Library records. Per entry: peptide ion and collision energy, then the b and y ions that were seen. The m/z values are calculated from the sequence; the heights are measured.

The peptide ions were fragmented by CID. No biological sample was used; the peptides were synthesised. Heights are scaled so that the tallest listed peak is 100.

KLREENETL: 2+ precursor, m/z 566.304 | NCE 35
233.150 10 y2
362.192 1 y3
385.711 5 b6^2+
398.287 5 b3
450.233 32 b7^2+
476.235 2 y4
500.757 100 b8^2+
527.330 5 b4
656.373 10 b5
770.416 7 b6
890.421 6 y7
899.458 21 b7
1000.506 1 b8
1003.505 9 y8

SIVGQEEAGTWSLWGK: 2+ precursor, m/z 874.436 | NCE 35
300.192 3 b3
357.213 2 b4
390.214 27 y3
467.743 3 y8^2+
485.272 3 b5
503.298 12 y4
590.330 37 y5
614.314 12 b6
696.333 3 y12^2+
724.844 27 y13^2+
743.357 11 b7
774.378 100 y14^2+
776.409 24 y6
814.394 15 b8
830.920 3 y15^2+
934.478 58 y8
972.463 8 b10
1005.515 35 y9
1134.558 29 y10
1158.543 16 b11
1245.575 9 b12
1263.600 26 y11
1358.659 13 b13
1391.659 5 y12
1448.680 25 y13
1544.738 24 b14
1547.749 3 y14
1601.759 4 b15

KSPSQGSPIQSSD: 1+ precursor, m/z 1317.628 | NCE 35
400.219 4 b4
436.167 7 y4
528.278 7 b5
549.251 4 y5
585.299 6 b6
646.304 64 y6
672.331 28 b7
733.336 10 y7
769.384 3 b8
790.358 9 y8
882.468 39 b9
918.416 9 y9
1005.448 12 y10
1010.527 20 b10
1097.559 12 b11
1102.501 100 y11
1184.591 9 b12
1189.533 26 y12

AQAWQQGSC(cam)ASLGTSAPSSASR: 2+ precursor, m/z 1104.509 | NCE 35
420.220 3 y4
457.219 4 b4
507.252 2 y5
585.278 5 b5
604.305 100 y6
675.342 31 y7
676.317 16 y14^2+
713.337 6 b6
762.374 33 y8
770.358 3 b7
812.373 2 y17^2+
857.390 3 b8
863.422 15 y9
876.402 8 y18^2+
920.443 70 y10
1004.961 3 y20^2+
1017.421 6 b9
1033.527 23 y11
1068.990 3 y21^2+
1088.458 19 b10
1120.559 26 y12
1175.490 7 b11
1191.596 12 y13
1288.574 15 b12
1345.595 3 b13
1351.627 10 y14
1438.659 6 y15
1446.643 6 b14
1495.681 20 y16
1533.675 4 b15
1604.712 13 b16
1623.739 9 y17
1751.798 5 y18

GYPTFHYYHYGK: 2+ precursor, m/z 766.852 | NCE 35
367.198 5 y3
504.257 4 y4
557.759 2 y8^2+
566.261 2 b5
583.756 2 b9^2+
656.809 100 y10^2+
665.288 4 b10^2+
667.320 6 y5
693.799 5 b11^2+
703.320 8 b6
738.341 2 y11^2+
830.383 9 y6
866.383 4 b7
967.442 13 y7
1029.447 5 b8
1114.510 5 y8
1166.505 7 b9
1215.558 2 y9
1312.611 4 y10
1329.569 4 b10